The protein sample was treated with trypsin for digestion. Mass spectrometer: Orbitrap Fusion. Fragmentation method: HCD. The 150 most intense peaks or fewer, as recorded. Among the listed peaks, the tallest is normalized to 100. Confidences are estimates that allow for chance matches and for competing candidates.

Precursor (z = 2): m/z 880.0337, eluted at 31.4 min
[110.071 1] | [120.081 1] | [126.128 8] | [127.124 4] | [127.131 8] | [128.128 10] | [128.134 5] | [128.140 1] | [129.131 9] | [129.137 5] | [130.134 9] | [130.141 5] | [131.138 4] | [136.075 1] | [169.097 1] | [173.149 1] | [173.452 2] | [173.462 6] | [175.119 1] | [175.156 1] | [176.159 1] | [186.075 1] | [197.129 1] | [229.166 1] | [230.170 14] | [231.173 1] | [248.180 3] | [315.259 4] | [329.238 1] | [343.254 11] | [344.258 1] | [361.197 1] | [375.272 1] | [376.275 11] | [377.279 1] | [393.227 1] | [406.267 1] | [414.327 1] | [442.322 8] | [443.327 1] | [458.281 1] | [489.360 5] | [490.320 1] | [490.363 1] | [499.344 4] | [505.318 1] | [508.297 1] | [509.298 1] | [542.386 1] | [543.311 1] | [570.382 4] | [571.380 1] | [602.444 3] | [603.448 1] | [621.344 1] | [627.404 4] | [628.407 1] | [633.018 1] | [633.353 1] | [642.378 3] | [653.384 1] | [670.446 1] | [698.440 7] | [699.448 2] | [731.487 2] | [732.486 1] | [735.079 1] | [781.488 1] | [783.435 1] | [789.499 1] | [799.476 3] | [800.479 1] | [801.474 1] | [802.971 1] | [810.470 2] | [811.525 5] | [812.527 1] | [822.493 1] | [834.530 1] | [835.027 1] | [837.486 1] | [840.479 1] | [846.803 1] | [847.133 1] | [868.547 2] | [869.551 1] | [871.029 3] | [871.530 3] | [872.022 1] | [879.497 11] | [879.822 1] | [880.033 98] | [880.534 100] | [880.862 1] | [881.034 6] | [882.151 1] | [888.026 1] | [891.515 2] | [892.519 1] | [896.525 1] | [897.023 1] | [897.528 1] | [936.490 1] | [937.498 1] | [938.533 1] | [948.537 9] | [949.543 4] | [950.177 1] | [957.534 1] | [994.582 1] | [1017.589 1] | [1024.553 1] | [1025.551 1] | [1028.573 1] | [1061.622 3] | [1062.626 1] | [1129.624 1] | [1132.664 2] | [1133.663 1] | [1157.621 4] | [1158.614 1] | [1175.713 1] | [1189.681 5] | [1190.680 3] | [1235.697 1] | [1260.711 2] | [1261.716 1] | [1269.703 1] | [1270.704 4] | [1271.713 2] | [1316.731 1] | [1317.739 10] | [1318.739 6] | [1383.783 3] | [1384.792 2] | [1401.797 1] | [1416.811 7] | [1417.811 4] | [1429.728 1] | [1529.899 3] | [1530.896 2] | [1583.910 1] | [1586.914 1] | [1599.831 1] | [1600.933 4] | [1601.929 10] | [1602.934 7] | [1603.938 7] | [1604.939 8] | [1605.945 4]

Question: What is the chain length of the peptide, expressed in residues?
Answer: It contains 13 residues.

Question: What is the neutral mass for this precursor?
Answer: With 1.00728 as the proton mass, (m/z − 1.00728) × 2 = 1758.053 Da.

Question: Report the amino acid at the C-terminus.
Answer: Lysine (K).

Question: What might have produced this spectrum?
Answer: (tmt)-LVGAGAIGC(cam)ELLK(tmt)
Estimated confidence: high, 99%

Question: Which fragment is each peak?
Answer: 126.128 reporter, 127.124 reporter, 127.131 reporter, 128.128 reporter, 128.134 reporter, 128.140 reporter, 129.131 reporter, 129.137 reporter, 130.134 reporter, 130.141 reporter, 131.138 reporter, 230.170 tag ion, 231.173 tag ion isotope, 315.259 a1, 343.254 b1, 344.258 b1 isotope, 376.275 y1, 377.279 y1 isotope, 414.327 a2, 442.322 b2, 443.327 b2 isotope, 489.360 y2, 490.363 y2 isotope, 499.344 b3, 542.386 a4, 570.382 b4, 602.444 y3, 603.448 y3 isotope, 627.404 b5, 628.407 b5 isotope, 670.446 a6, 698.440 b6, 699.448 b6 isotope, 731.487 y4, 732.486 y4 isotope, 811.525 b7, 812.527 b7 isotope, 868.547 b8, 869.551 b8 isotope, 871.029 prec-H2O++, 871.530 prec-H2O++ isotope, 880.033 prec++, 880.534 prec++ isotope, 881.034 prec++ 2nd isotope, 891.515 y5, 892.519 y5 isotope, 948.537 y6, 949.543 y6 isotope, 1028.573 b9, 1061.622 y7, 1062.626 y7 isotope, 1129.624 a10, 1132.664 y8, 1133.663 y8 isotope, 1157.621 b10, 1189.681 y9, 1190.680 y9 isotope, 1260.711 y10, 1261.716 y10 isotope, 1270.704 b11, 1271.713 b11 isotope, 1317.739 y11, 1318.739 y11 isotope, 1383.783 b12, 1384.792 b12 isotope, 1416.811 y12, 1417.811 y12 isotope

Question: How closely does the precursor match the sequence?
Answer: By calculation the m/z is 880.0312, which means an error of +2.8 ppm.

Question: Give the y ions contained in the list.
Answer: y1, y2, y3, y4, y5, y6, y7, y8, y9, y10, y11 and y12.